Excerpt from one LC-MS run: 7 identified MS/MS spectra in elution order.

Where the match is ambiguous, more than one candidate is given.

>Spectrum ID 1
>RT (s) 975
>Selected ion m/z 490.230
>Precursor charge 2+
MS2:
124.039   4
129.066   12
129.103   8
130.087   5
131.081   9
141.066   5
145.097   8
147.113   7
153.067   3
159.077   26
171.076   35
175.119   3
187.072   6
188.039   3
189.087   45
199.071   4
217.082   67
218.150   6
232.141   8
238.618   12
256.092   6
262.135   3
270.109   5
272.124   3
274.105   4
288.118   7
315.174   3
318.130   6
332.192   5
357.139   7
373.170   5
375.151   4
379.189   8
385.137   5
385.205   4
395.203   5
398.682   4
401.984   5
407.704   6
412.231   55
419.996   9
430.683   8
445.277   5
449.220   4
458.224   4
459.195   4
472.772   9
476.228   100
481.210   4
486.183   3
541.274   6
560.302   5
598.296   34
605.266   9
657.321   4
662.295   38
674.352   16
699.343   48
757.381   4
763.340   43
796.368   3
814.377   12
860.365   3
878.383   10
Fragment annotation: 147.113 = y(1), 218.150 = y(2), 332.192 = y(3), 445.277 = y(4), 560.302 = y(5), 674.352 = y(6), 159.077 = b(2), 129.103 = y(1)-H2O, 130.087 = y(1)-NH3, 657.321 = y(6)-NH3, 757.381 = y(7)-CH4SO, 141.066 = b(2)-H2O, 131.081 = a(2)
Peptide: TGM[Oxidation]NDLNAK
Reliability: fairly high, 90%
Modifications: oxidation on M3 | Chemical formula: C38H66N12O16S | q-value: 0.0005 | Precursor neutral mass: 978.445 Da
Likely co-fragmented peptide: TDTGEPM[Oxidation]GR (2+, m/z 490.21): 175.119 = y(1), 217.082 = b(2), 232.141 = y(2), 318.130 = b(3), 375.151 = b(4), 476.228 = y(4), 662.295 = y(6), 763.340 = y(7)

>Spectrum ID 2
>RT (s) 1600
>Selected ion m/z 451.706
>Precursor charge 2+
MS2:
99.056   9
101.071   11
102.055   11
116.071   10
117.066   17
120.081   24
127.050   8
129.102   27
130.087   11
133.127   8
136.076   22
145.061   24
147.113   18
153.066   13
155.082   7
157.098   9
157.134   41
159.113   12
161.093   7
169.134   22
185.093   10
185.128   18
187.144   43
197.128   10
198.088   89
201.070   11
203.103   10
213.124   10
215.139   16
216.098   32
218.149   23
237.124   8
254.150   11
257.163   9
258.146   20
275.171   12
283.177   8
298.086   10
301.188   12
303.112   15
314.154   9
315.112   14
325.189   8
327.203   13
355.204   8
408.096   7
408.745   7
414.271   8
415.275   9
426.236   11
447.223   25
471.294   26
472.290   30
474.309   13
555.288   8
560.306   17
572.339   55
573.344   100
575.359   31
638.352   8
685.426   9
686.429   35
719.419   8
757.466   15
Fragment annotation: 147.113 = y(1), 275.171 = y(2), 447.223 = y(4), 560.306 = y(5), 129.102 = y(1)-H2O, 130.087 = y(1)-NH3, 257.163 = y(2)-H2O, 258.146 = y(2)-NH3, 315.112 = a(2), 101.071 = imm(Q)
Peptide: NC[+125.0477]LGDQK
Reliability: fairly high, 90%
Precursor neutral mass: 901.397 Da
Likely co-fragmented peptide: GSAITGPVAK (2+, m/z 450.76): 145.061 = b(2), 216.098 = b(3), 218.149 = y(2), 414.271 = y(4), 471.294 = y(5), 572.339 = y(6), 685.426 = y(7)

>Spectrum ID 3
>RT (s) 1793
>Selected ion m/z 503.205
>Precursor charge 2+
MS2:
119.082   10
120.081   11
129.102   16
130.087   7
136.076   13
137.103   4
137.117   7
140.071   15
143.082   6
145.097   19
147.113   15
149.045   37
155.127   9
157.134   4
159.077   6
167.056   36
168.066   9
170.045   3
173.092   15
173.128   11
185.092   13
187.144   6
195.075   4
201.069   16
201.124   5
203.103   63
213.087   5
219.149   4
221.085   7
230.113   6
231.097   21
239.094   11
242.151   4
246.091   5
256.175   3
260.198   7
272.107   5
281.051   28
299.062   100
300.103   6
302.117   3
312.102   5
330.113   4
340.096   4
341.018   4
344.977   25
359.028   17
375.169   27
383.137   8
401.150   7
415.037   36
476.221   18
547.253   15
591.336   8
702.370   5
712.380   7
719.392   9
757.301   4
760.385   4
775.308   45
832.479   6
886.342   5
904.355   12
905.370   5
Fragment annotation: 147.113 = y(1), 375.169 = y(2), 476.221 = y(3), 547.253 = y(4), 775.308 = y(5), 904.355 = y(6), 231.097 = b(2), 129.102 = y(1)-H2O, 130.087 = y(1)-NH3, 757.301 = y(5)-H2O, 886.342 = y(6)-H2O, 213.087 = b(2)-H2O, 203.103 = a(2), 383.137 = internal C[+125.0477]AT-H2O, 401.150 = internal C[+125.0477]AT
Peptide: TEC[+125.0477]ATC[+125.0477]K
Reliability: fairly high, 90%
Precursor neutral mass: 1004.395 Da

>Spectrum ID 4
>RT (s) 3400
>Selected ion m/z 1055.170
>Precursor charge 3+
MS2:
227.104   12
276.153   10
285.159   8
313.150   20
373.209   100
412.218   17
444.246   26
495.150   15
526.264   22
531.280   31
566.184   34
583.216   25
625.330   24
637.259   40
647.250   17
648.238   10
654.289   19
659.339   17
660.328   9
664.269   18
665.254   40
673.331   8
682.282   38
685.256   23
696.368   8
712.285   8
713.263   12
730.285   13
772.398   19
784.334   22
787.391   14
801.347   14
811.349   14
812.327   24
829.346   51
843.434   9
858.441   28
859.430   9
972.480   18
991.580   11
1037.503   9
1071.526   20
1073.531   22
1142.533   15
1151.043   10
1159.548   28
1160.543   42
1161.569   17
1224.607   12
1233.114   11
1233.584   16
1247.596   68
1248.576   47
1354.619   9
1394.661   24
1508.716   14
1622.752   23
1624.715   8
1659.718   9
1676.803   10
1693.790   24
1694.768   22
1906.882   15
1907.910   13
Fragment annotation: 276.153 = y(2), 373.209 = y(3), 444.246 = y(4), 531.280 = y(5), 659.339 = y(6), 787.391 = y(7), 858.441 = y(8), 972.480 = y(9), 1073.531 = y(10), 1160.543 = y(11), 1247.596 = y(12), 1394.661 = y(13), 1508.716 = y(14), 1622.752 = y(15), 1693.790 = y(16), 1906.882 = y(18), 1159.548 = y(22)^2+, 1142.533 = y(11)-H2O, 1151.043 = y(22)-NH3^2+, 583.216 = b(7)-NH3, 682.282 = b(8)-NH3, 829.346 = b(9)-NH3, 1354.619 = b(14)-NH3, 227.104 = internal PE, 285.159 = internal NAV, 313.150 = internal PSQ, 412.218 = internal PSQV, 526.264 = internal PSQVN, 625.330 = internal PSQVNV
Peptide: GGNGENAVFPSQVNVANNFSSTNAQQSAPEK
Reliability: fairly high, 90%
Modifications: none | Chemical formula: C132H203N41O50 | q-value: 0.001 | Precursor neutral mass: 3162.488 Da

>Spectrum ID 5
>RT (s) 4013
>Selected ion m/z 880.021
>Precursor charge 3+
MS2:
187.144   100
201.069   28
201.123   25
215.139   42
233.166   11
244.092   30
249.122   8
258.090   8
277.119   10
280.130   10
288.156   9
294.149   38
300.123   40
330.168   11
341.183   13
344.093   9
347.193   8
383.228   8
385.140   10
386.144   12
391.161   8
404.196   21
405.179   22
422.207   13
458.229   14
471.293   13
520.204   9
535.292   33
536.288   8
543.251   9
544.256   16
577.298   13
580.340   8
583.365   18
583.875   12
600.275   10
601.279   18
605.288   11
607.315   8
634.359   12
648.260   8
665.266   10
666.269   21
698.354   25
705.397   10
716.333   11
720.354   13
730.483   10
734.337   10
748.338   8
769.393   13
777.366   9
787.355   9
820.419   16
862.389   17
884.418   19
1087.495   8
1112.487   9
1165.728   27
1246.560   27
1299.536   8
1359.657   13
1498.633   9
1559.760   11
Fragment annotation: 294.149 = y(2), 422.207 = y(3), 535.292 = y(4), 698.354 = y(5), 769.393 = y(6), 884.418 = y(7), 1112.487 = y(8), 215.139 = b(2), 330.168 = b(3), 458.229 = b(4), 605.288 = b(5), 734.337 = b(6), 277.119 = y(2)-NH3, 404.196 = y(3)-H2O, 405.179 = y(3)-NH3, 471.293 = y(4)-CH4SO, 634.359 = y(5)-CH4SO, 705.397 = y(6)-CH4SO, 820.419 = y(7)-CH4SO, 716.333 = b(6)-H2O, 187.144 = a(2), 577.298 = a(5), 391.161 = internal DQF, 520.204 = internal DQFE
Peptide: TIDQFEYDGC[+125.0477]DNC[+125.0477]DAYLQM[+15.9949]K
Reliability: fairly high, 90%
Precursor neutral mass: 2637.041 Da

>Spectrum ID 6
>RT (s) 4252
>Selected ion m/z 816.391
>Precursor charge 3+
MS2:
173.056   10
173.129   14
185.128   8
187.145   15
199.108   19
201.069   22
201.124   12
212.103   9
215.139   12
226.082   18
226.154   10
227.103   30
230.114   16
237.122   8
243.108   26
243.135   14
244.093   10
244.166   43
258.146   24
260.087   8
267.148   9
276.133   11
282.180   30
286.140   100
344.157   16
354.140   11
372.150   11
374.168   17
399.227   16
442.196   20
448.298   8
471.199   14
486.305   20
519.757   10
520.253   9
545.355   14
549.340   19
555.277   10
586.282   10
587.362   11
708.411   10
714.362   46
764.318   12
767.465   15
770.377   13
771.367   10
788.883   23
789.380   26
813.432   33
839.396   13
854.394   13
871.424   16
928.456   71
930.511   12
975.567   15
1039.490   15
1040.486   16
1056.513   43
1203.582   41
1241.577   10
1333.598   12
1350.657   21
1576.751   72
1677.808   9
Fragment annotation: 244.166 = y(2), 486.305 = y(3), 714.362 = y(4), 813.432 = y(5), 928.456 = y(6), 1056.513 = y(7), 1203.582 = y(8), 1350.657 = y(9), 1576.751 = y(11), 788.883 = y(11)^2+, 1677.808 = y(12), 839.396 = y(12)^2+, 173.056 = b(2), 286.140 = b(3), 399.227 = b(4), 770.377 = b(7), 871.424 = b(8), 226.154 = y(2)-H2O, 1039.490 = y(7)-NH3, 519.757 = y(7)-H2O^2+, 520.253 = y(7)-NH3^2+, 854.394 = b(8)-NH3, 258.146 = a(3), 199.108 = internal TP, 212.103 = internal QT-H2O, 215.139 = internal LE-CO, 226.082 = internal EN-H2O, 227.103 = internal PE, 230.114 = internal QT, 243.108 = internal NQ, 243.135 = internal LE, 244.093 = internal EN, 276.133 = internal FQ, 344.157 = internal NQT, 354.140 = internal ENQ-H2O, 372.150 = internal ENQ, 789.380 = y(11)^2+ 13C, 1040.486 = y(7)-NH3 13C
Peptide: DGLLENQTPEFFQDVC[+125.0477]K[+114.0429]PK
Reliability: fairly high, 90%
Precursor neutral mass: 2446.151 Da

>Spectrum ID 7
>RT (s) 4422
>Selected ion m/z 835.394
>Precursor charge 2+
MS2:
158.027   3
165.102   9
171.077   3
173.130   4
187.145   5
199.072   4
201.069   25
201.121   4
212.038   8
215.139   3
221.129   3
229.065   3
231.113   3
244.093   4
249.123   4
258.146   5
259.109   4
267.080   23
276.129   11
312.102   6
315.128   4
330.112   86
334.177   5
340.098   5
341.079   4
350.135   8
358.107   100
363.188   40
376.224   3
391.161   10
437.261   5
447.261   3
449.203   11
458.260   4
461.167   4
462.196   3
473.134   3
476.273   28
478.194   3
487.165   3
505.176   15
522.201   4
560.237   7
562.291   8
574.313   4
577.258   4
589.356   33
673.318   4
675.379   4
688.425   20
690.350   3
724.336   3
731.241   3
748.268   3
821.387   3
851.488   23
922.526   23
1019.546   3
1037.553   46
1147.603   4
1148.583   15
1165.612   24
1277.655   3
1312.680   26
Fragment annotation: 363.188 = y(3), 476.273 = y(4), 589.356 = y(5), 688.425 = y(6), 851.488 = y(7), 922.526 = y(8), 1037.553 = y(9), 1165.612 = y(10), 1312.680 = y(11), 358.107 = b(2), 505.176 = b(3), 748.268 = b(5), 258.146 = y(2)-H2O, 458.260 = y(4)-H2O, 1019.546 = y(9)-H2O, 1147.603 = y(10)-H2O, 1148.583 = y(10)-NH3, 340.098 = b(2)-H2O, 487.165 = b(3)-H2O, 731.241 = b(5)-NH3, 201.069 = a(1), 330.112 = a(2), 244.093 = internal QD, 315.128 = internal QDA, 334.177 = internal AYV, 350.135 = internal DAY, 376.224 = internal YVL, 391.161 = internal FQD, 447.261 = internal AYVL, 449.203 = internal DAYV, 462.196 = internal FQDA, 478.194 = internal QDAY
Peptide: C[+125.0477]EFQDAYVLLSEK
Reliability: fairly high, 90%
Precursor neutral mass: 1668.773 Da

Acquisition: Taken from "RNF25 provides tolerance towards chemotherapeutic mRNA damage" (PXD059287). This sample is of Homo sapiens origin. Conditions of this sample: strain: HAP1; material: cells; dose: 5 µM; time: 4 hours; extract: diGly (ubiquitin remnant) peptide enrichment. Digestion: trypsin. Peptides were fragmented with HCD and the spectra were recorded on Q Exactive Plus.